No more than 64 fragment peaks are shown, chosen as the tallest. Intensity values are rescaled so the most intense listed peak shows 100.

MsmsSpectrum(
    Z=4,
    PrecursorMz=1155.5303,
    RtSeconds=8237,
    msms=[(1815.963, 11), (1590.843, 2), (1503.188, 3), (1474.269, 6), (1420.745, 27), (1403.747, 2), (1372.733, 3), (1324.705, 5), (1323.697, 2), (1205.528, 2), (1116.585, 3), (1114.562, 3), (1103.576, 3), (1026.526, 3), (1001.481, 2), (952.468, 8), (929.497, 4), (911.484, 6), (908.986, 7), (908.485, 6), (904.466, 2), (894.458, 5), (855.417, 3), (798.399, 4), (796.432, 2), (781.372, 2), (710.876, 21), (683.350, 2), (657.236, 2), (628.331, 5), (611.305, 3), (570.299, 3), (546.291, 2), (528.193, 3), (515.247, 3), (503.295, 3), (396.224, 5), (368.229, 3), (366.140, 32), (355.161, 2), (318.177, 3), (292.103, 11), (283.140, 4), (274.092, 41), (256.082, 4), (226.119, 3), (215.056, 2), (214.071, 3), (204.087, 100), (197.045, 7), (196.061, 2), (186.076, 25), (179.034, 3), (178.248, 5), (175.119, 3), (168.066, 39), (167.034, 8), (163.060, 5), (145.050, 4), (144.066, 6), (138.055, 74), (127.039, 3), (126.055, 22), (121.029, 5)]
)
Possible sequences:
1) IADTN[Glycan:HexNAc3Hex6NeuAc1]ITSIPQGLPPSLTELHLDGNK picked at isotope +2 [probable, 90%]
Molecular formula: C191H314N36O94; Bond coverage: 12 of 25; Taxon: Homo sapiens; Precursor neutral mass: 4618.092 Da (M+2 peak); Order not fixed by the main ion series: I1-N5, T7-I9, P10-Q11, G12-L13, P15-S16, T18-E19, L22-D23, G24-K26
Interpreted peaks: oxonium HexNAc fragment (138.06), oxonium HexNAc fragment (144.07), oxonium HexNAc-2H2O (168.07), oxonium HexNAc-H2O (186.08), oxonium HexNAc (204.09), int PQ (226.12), oxonium NeuAc-H2O (274.09), int PQG (283.14), oxonium NeuAc (292.10), y3 (318.18), oxonium HexHexNAc (366.14), int IPQG (396.22), b5 (515.25), oxonium Hex2HexNAc (528.19), y5 (546.29), y10^2 (570.30), b6-17 (611.31), b6 (628.33), oxonium HexHexNAcNeuAc (657.24), y6 (683.35), y13^2 (710.88), y7 (796.43), b8-18 (798.40), y17^2 (908.49), y17^2+i (908.99), b9-18 (911.48), b9 (929.50), y9 (1026.53), y12 (1323.70), b13 (1324.71), Y0^2 (1372.73), b14-18 (1403.75), y13 (1420.75), Y1^2 (1474.27), y15 (1590.84), y17 (1815.96)

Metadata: Species sampled: Homo sapiens. Spatial proteomics of human lumbar intervertebral discs from a young and an aged cadaver, sampling 11 locations (outer and inner annulus fibrosus, nucleus pulposus and transition zone) across three disc levels to build a reference proteome and describe age-related changes. The sample: material: intervertebral disc; extract: 4M guanidine hydrochloride extract, tryptic peptides; fraction: high pH reversed-phase fraction 2. The protease here was trypsin. Data were collected with HCD fragmentation on Orbitrap Fusion Lumos.